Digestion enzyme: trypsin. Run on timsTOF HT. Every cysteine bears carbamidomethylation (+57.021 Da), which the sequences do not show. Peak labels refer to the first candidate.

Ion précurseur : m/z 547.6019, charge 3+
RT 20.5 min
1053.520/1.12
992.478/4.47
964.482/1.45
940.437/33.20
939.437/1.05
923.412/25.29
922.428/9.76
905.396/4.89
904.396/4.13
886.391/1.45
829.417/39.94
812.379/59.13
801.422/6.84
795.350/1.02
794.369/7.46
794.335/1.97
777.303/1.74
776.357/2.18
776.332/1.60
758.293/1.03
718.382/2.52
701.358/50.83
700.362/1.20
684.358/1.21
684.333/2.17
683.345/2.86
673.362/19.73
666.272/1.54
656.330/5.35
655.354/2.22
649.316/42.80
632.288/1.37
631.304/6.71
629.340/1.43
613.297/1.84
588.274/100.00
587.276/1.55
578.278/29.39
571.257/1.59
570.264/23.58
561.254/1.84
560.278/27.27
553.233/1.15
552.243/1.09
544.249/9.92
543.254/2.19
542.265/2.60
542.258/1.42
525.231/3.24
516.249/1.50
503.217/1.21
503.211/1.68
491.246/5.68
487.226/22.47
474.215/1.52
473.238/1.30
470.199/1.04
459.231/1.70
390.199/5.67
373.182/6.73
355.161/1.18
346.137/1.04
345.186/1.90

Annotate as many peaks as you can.
a(3)+ 345.186
b(3)+ 373.182
y(3)+ 390.199
a(4)+ 459.231
b(4)-NH3+ 470.199
y(4)-H2O+ 473.238
y(4)-NH3+ 474.215
b(4)+ 487.226
y(4)+ 491.246
a(5)+ 560.278
y(5)-NH3+ 561.254
b(5)-H2O+ 570.264
y(5)+ 578.278
b(5)+ 588.274
y(6)-H2O+ 631.304
y(6)-NH3+ 632.288
y(6)+ 649.316
a(6)+ 673.362
b(6)-H2O+ 683.345
b(6)-NH3+ 684.333
b(6)+ 701.358
y(7)-H2O+ 794.369
y(7)-NH3+ 795.350
a(7)+ 801.422
y(7)+ 812.379
b(7)+ 829.417
y(8)-H2O+ 922.428
y(8)-NH3+ 923.412
y(8)+ 940.437
a(8)+ 964.482
b(8)+ 992.478
y(9)+ 1053.520

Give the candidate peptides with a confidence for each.
RSENTLQYASTNEK
Posterior probability: 99%

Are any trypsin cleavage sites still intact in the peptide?
Cleavage was missed after R1, for a total of 1.